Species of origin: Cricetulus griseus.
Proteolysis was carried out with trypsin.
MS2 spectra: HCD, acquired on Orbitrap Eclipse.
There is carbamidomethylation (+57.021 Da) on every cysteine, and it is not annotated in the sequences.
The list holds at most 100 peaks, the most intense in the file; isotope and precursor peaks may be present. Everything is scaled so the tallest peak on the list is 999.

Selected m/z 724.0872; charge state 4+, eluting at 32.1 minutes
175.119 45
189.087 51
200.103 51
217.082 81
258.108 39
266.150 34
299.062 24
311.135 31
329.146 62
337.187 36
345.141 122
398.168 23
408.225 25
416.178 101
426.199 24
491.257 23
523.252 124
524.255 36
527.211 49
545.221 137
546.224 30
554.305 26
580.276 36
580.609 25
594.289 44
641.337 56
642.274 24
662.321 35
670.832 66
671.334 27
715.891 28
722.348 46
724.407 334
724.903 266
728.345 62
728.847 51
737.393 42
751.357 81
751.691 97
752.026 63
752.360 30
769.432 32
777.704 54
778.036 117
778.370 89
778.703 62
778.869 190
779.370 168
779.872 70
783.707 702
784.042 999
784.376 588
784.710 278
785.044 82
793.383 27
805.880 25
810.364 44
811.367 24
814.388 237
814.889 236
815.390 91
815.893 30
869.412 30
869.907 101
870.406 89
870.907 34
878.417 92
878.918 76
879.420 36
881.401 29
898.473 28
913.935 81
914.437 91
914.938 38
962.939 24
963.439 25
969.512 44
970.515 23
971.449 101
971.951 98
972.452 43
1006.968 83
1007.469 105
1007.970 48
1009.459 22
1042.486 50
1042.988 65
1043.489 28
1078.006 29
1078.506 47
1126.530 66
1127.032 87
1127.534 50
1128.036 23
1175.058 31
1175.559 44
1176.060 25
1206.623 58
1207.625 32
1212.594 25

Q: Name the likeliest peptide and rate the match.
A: SEQAEPPAAADAQATDQNEAEKSHLER [0.99]

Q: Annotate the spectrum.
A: 175.119 [y_1+], 189.087 [a_2+], 200.103 [internal QA], 217.082 [b_2+], 258.108 [internal EQ], 266.150 [internal PPA], 311.135 [internal EQA-H2O], 329.146 [internal EQA], 337.187 [internal PPAA], 345.141 [b_3+], 398.168 [b_4-H2O+], 408.225 [internal PPAAA], 416.178 [b_4+], 426.199 [internal QAEP], 523.252 [internal PPAAAD], 524.255 [internal PPAAAD isotope], 527.211 [b_5-H2O+], 545.221 [b_5+], 546.224 [b_5+ isotope], 554.305 [y_4+], 641.337 [y_5+], 642.274 [b_6+], 662.321 [y_11-NH3++], 670.832 [y_11++], 671.334 [y_11++ isotope], 728.345 [y_12++], 728.847 [y_12++ isotope], 751.357 [y_21+++], 751.691 [y_21+++ isotope], 752.026 [y_21+++ 2nd isotope], 752.360 [y_21+++ 3rd isotope], 769.432 [y_6+], 778.869 [y_13++], 779.370 [y_13++ isotope], 779.872 [y_13++ 2nd isotope], 783.707 [y_22+++], 784.042 [y_22+++ isotope], 784.376 [y_22+++ 2nd isotope], 784.710 [y_22+++ 3rd isotope], 805.880 [y_14-NH3++], 810.364 [b_8+], 811.367 [b_8+ isotope], 814.388 [y_14++], 814.889 [y_14++ isotope], 815.390 [y_14++ 2nd isotope], 815.893 [y_14++ 3rd isotope], 869.412 [y_15-H2O++], 869.907 [y_15-NH3++], 870.406 [y_15-NH3++ isotope], 870.907 [y_15-NH3++ 2nd isotope], 878.417 [y_15++], 878.918 [y_15++ isotope], 879.420 [y_15++ 2nd isotope], 881.401 [b_9+], 898.473 [y_7+], 913.935 [y_16++], 914.437 [y_16++ isotope], 914.938 [y_16++ 2nd isotope], 962.939 [y_17-NH3++], 963.439 [y_17-NH3++ isotope], 969.512 [y_8+], 970.515 [y_8+ isotope], 971.449 [y_17++], 971.951 [y_17++ isotope], 972.452 [y_17++ 2nd isotope], 1006.968 [y_18++], 1007.469 [y_18++ isotope], 1007.970 [y_18++ 2nd isotope], 1042.486 [y_19++], 1042.988 [y_19++ isotope], 1043.489 [y_19++ 2nd isotope], 1078.006 [y_20++], 1078.506 [y_20++ isotope], 1126.530 [y_21++], 1127.032 [y_21++ isotope], 1127.534 [y_21++ 2nd isotope], 1128.036 [y_21++ 3rd isotope], 1175.058 [y_22++], 1175.559 [y_22++ isotope], 1176.060 [y_22++ 2nd isotope], 1212.594 [y_10+]

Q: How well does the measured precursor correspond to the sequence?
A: Calculation gives m/z 724.0853, hence an error of +2.6 ppm.